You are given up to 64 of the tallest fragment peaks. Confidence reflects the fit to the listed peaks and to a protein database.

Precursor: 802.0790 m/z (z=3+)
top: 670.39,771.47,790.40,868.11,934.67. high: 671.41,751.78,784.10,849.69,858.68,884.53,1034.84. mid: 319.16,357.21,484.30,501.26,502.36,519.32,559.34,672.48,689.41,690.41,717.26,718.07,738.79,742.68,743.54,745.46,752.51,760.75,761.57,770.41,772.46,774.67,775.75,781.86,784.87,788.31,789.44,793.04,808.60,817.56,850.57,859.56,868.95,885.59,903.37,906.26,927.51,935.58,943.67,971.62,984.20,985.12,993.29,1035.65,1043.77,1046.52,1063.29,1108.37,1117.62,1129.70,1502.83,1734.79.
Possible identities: {"NGFTVGIVDDVTNTSLTPSEPIK": "very strong, 99%"}
Mods: none | Molecular formula: C105H170N26O38 | Calculated mass: 2403.2169 Da | Precursor mass error: -0.7 ppm | Matched intensity: 64% | Bonds covered: 13 of 22 | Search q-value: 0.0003 | Organism: Clostridioides difficile | Observed mass: 2403.215 Da
Assignments:
357.21 y3 +PIK
670.39 y6 +PSE
771.47 y7 +T
884.53 y8 +L
971.62 y9 +S
858.68 y16(2+)
943.67 y18(2+) +GI
993.29 y19(2+) +V
1043.77 y20(2+) +T
319.16 b3 +NGF
519.32 b5 +TV
689.41 b7 +GI
788.31 b8 +V
903.37 b9 +D
1117.62 b11 +DV
717.26 b14(2+) +TNT
760.75 b15(2+) +S
817.56 b16(2+) +L
1734.79 b17 +T
868.11 b17(2+)
1129.70 b22(2+)
849.69 y16-18(2+)
934.67 y18-18(2+)
984.20 y19-18(2+)
501.26 b5-18
770.41 b8-18
1502.83 b15-18
808.60 b16-18(2+)
751.78 y14(2+) or b15-18(2+)
671.41 y6 iso1
690.41 b7 iso1
772.46 y7 iso1
789.44 b8 iso1
885.59 y8 iso1

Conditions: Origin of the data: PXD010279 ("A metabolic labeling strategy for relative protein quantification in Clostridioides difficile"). The specimen is from Clostridioides difficile 630. Conditions of this sample: strain: 630Δerm; material: cells; extract: cytosolic protein fraction; medium: brain heart infusion (BHI) complex medium; time: late exponential phase; internal standard: 15N-labelled cells grown on 15N-CDCM. For digestion, trypsin was used. MS2 spectra: CID, acquired on LTQ Orbitrap Velos. The fragment scans are low resolution (about ±0.5 m/z).